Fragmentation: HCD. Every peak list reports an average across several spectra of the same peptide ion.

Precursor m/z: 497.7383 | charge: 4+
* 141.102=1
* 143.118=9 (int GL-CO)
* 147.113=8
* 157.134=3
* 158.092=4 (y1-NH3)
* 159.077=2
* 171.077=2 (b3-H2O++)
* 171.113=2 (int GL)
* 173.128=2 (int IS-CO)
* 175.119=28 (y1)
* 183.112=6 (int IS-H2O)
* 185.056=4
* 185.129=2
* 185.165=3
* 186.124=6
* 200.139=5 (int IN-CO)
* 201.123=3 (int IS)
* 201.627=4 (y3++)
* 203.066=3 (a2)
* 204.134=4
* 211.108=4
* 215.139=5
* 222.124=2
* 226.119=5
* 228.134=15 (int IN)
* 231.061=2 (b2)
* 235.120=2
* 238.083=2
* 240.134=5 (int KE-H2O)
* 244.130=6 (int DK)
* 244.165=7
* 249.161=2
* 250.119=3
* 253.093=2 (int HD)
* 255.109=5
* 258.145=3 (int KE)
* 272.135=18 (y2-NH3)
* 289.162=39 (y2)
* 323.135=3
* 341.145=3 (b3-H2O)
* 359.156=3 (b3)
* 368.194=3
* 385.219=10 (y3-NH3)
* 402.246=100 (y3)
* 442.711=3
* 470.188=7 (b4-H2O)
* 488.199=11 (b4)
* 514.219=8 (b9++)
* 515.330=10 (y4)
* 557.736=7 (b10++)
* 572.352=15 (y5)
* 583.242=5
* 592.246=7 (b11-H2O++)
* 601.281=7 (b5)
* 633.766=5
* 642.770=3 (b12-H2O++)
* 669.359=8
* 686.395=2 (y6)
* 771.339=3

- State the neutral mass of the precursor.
  M = (m/z − 1.00728) × 4 = 1986.924 Da.

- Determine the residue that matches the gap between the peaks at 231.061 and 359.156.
  The step is 128.095; lysine (K) has residue mass 128.095 and matches it.

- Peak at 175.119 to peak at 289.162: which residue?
  Subtraction gives 114.043, which matches the residue mass of asparagine (N) (114.043).

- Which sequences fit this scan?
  {"DDKEISSHDSSTNGLINR": "99%"}

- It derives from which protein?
  Glucose-6-phosphate isomerase (pgi, P0A6T1), residues 526 to 543.

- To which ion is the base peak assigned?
  The m/z 402.246 peak is y3, meaning the last 3 residues (INR), charge 1+.

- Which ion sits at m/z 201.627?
  m/z 201.627 is labelled y3++, which refers to the last 3 residues (INR), charge 2+.

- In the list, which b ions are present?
  b2, b3, b4, b5, b9 and b10.